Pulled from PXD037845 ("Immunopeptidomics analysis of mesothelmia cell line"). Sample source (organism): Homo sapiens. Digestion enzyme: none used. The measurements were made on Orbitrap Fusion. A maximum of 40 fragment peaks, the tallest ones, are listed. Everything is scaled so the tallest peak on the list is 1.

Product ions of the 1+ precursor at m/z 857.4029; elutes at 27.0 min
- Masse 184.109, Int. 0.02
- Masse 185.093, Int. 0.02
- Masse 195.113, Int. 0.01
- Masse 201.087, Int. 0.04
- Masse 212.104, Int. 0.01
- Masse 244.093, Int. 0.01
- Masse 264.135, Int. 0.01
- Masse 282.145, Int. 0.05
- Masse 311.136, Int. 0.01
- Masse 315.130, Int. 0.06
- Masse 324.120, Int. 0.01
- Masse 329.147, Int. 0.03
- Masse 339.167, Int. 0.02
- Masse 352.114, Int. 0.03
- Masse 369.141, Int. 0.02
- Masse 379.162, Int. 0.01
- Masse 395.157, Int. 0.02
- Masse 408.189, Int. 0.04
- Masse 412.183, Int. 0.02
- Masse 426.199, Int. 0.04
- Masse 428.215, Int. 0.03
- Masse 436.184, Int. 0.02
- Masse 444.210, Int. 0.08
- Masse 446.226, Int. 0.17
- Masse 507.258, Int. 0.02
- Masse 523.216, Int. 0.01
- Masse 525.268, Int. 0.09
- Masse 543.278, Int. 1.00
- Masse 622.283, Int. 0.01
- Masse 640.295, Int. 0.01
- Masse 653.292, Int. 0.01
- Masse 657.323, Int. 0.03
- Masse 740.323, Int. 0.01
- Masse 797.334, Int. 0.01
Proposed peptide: AENPPSGSV
P(correct): 99%
Chemical formula: C35H56N10O15
Bonds covered: 5 of 8
Neutral mass: 856.396 Da
Fragment annotation: int. NP-CO at 184.109; int. PS at 185.093; int. PP at 195.113; b2 at 201.087; int. NP at 212.104; int. EN at 244.093; int. PPS-H2O at 264.135; int. PPS at 282.145; b3 at 315.130; int. PSGS at 329.147; int. PPSG at 339.167; b4-NH3 at 395.157; b4 at 412.183; int. PPSGS at 426.199; y5-H2O at 428.215; y5 at 446.226; y6-H2O at 525.268; y6 at 543.278; y7-NH3 at 640.295; b7 at 653.292; y7 at 657.323; b8 at 740.323